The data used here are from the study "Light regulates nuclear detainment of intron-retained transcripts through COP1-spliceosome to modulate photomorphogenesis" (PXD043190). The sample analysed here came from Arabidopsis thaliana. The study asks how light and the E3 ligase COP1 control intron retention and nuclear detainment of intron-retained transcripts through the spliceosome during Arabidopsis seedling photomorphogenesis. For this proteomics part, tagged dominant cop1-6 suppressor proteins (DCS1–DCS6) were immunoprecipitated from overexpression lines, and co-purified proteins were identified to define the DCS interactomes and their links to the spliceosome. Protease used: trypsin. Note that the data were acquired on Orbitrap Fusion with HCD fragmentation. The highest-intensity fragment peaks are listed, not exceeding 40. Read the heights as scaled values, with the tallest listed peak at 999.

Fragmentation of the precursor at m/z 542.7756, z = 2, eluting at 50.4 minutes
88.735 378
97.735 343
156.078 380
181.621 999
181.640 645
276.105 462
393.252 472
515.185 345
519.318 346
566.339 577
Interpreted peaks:
  156.08 y1 +H
  566.34 y5
  276.11 b2 +M[Oxidation]Q
Interpretation: M[Oxidation]QVGSPISLH (confidence 50%) / something unlisted (confidence 50%)
Observed mass: 1083.537 Da